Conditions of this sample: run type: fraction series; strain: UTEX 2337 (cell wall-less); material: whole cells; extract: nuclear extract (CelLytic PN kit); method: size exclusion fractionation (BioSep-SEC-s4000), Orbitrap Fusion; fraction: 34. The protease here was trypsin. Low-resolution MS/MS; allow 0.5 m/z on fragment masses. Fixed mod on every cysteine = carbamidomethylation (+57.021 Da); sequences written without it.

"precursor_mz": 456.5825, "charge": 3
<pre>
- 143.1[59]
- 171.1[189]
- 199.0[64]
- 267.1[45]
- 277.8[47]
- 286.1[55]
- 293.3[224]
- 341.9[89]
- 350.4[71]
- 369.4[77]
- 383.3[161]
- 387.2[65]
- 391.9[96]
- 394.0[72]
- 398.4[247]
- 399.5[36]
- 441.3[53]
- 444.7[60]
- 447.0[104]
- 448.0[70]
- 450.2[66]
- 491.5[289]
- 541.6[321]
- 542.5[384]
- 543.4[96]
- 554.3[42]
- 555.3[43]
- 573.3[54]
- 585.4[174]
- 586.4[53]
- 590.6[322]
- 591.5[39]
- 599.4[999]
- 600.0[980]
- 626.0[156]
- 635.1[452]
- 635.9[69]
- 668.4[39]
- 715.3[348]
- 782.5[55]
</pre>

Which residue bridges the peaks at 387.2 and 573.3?
Observed difference: 186.1. Matching residue: tryptophan (W). Residue mass: 186.1.

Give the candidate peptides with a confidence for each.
{"VADTWIKPNAPR": "99%"}

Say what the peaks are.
{"a2": 143.1, "b2": 171.1, "y5++": 277.8, "b3": 286.1, "y6++": 341.9, "b4": 387.2, "y7++": 398.4, "y8++": 491.5, "y9++": 541.6, "y5": 554.3, "b5-H2O": 555.3, "b5": 573.3, "y10++": 599.4, "y11-H2O++": 626.0, "y11++": 635.1, "b6-H2O": 668.4}

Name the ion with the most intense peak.
The ion observed at m/z 599.4 is y10++. It represents the last 10 residues (DTWIKPNAPR), charge 2+.

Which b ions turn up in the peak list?
b2, b3, b4 and b5.

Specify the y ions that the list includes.
y5, y6, y7, y8, y9, y10 and y11.